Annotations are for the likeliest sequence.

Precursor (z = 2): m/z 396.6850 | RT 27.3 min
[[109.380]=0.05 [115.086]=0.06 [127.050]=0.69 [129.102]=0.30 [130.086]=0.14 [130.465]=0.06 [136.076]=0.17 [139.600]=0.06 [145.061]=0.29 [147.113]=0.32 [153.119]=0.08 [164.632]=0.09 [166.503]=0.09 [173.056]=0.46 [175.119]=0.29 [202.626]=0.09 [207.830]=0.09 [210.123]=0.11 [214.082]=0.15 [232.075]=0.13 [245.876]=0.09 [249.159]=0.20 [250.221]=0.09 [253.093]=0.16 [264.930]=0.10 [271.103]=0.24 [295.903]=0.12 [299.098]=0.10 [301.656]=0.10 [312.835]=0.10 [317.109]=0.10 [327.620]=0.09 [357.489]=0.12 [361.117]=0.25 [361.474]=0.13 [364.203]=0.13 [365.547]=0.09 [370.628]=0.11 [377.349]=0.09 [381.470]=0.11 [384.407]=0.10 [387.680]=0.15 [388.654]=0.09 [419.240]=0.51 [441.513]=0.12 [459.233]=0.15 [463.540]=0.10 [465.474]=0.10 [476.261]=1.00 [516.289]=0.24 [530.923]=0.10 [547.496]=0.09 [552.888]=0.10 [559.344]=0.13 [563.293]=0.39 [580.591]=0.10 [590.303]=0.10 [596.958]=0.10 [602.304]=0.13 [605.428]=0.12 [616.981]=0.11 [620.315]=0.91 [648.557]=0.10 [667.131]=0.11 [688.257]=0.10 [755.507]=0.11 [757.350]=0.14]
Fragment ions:
| m/z | ion |
|---|---|
| 175.119 | y1 +R |
| 419.240 | y3 +PF |
| 476.261 | y4 +G |
| 563.293 | y5 +S |
| 620.315 | y6 +G |
| 173.056 | b2 +GD |
| 317.109 | b4 +GS |
| 459.233 | y4-NH3 |
| 602.304 | y6-H2O |
| 301.656 | y6-H2O++ |
| 299.098 | b4-H2O |
| 145.061 | a2 |
| 387.680 | parent-H2O++ |
Sequence: GDGSGPFR
Match confidence: 0.99
Modified residues: none
Molecular formula: C33H49N11O12
Error: -1.0 ppm
Matched intensity: 39%
Bonds covered: 5 of 7
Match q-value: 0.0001
Protein match: NAD(P)-binding domain-containing protein (CHLRE_13g608000v5, A0A2K3D1L4)
Protein positions: 225-232
Organism: Chlamydomonas reinhardtii

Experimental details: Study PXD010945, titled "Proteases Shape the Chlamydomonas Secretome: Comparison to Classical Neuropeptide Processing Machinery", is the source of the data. In terms of species, the sample is from Chlamydomonas reinhardtii. Conditions of this sample: material: soluble secretome of mating gametes; extract: SDS-PAGE gel slice, tryptic digest. The peptides come from proteins digested with trypsin. The mass spectrometer was Orbitrap Fusion.